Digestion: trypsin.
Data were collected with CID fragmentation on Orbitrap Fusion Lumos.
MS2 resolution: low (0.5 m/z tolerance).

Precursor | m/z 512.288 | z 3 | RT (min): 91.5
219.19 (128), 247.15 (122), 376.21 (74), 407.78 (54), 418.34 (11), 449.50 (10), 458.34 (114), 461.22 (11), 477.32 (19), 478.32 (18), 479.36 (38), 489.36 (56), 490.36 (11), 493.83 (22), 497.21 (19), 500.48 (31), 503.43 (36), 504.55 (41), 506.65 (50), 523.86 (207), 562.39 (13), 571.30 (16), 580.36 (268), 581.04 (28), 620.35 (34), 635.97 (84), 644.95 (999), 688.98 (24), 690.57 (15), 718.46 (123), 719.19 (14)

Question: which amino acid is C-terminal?
K, lysine.

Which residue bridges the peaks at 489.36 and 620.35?
Spacing 130.99 -> methionine (M), residue mass 131.04.

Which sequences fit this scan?
VFELMTSLHTK[TMT6plex] [firm, 99%]

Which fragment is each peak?
407.78  y_5(2+)
458.34  y_6(2+)
523.86  y_7(2+)
644.95  y_9(2+)
718.46  y_10(2+)
479.36  y_10(3+)
247.15  b_2
489.36  b_4
620.35  b_5
635.97  y_9-18(2+)
219.19  a_2
580.36  y_8(2+) or b_10(2+)
490.36  b_4+i

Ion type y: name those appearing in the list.
y5, y6, y7, y9 and y10.

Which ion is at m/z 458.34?
Peak m/z 458.34 -> y_6(2+): the last 6 residues (TSLHTK), charge 2+.

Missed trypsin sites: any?
No.

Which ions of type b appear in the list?
b2, b4 and b5.